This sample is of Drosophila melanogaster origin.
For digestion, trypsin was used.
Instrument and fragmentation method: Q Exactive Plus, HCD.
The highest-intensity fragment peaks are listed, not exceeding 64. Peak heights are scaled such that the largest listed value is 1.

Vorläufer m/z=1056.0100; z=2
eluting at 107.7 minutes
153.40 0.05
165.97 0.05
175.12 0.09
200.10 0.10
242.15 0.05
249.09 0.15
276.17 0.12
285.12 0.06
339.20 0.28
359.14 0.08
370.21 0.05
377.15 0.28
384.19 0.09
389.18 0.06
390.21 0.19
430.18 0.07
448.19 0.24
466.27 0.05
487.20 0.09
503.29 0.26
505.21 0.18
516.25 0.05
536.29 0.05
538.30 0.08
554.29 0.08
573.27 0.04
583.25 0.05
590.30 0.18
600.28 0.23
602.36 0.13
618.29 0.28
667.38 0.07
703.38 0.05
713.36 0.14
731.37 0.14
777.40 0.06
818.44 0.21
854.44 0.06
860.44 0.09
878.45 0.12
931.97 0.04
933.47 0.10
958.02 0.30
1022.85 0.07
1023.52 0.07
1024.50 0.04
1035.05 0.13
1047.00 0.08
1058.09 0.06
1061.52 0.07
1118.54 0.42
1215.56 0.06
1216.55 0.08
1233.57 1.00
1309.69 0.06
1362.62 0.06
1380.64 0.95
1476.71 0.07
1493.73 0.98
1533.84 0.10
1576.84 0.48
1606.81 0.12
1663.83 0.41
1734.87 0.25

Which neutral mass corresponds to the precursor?
By the relation M = (m/z − 1.00728) × 2, M is 2110.005 Da.

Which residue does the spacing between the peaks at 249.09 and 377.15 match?
Taking the difference yields 128.06, in agreement with glutamine (Q), residue mass 128.06.

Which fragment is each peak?
175.12 = y1, 200.10 = QA internal, 242.15 = AGI internal, 249.09 = b2, 276.17 = y2, 359.14 = b3-18, 370.21 = QAGI internal, 377.15 = b3, 384.19 = b4-64, 390.21 = y3, 430.18 = b4-18, 448.19 = b4, 487.20 = b5-18, 503.29 = y4, 505.21 = b5, 554.29 = b6-64, 590.30 = a6, 600.28 = b6-18, 602.36 = y5, 618.29 = b6, 667.38 = b7-64, 703.38 = a7, 713.36 = b7-18, 731.37 = b7, 818.44 = y7, 860.44 = b8-18, 878.45 = b8, 931.97 = y17^2+, 933.47 = y8, 1047.00 = prec-18^2+, 1061.52 = y9, 1118.54 = y10, 1215.56 = y11-18, 1216.55 = y11-17, 1233.57 = y11, 1380.64 = y12, 1476.71 = y13-17, 1493.73 = y13, 1606.81 = y14, 1663.83 = y15, 1734.87 = y16

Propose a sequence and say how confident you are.
M[+15.9949]TQAGILFN[+0.9840]GQDSEVLNTR (confident, 99%)